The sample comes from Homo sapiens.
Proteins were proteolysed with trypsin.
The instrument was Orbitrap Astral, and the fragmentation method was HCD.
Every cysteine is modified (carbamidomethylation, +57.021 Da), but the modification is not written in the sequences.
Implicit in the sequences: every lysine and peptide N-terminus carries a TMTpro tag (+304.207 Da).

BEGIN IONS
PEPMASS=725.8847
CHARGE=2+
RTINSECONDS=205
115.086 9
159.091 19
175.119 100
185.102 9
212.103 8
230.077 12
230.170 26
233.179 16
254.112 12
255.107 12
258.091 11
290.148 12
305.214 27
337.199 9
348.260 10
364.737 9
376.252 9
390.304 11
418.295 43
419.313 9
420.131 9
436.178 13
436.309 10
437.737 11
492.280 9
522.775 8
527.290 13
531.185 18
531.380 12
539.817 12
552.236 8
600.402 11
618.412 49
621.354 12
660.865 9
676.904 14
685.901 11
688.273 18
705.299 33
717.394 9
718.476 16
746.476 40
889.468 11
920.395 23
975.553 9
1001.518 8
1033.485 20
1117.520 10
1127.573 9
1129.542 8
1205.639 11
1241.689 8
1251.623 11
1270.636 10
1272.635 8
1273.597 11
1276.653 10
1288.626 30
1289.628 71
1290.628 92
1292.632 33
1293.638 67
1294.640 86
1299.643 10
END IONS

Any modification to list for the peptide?
None.

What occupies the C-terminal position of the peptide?
R = arginine.

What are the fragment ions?
y1 175.12
y2 290.15
y6 705.30
y8 920.40
y9 1033.49
b1 418.30
b2 531.38
b3 618.41
b4 746.48
b9 1276.65
y6-NH3 688.27
b3-H2O 600.40
a1 390.30
a4 718.48
PCASD internal 531.19
tag ion 305.21

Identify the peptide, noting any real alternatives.
LLSQPCASDR
Est. probability: 99%

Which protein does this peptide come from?
von Willebrand factor A domain-containing protein 8 (VWA8, A3KMH1), residues 411 to 420.

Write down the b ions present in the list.
b1, b2, b3, b4 and b9.

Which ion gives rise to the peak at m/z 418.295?
m/z: 418.295 | Ion: b1 | Description: the first residue (L), charge 1+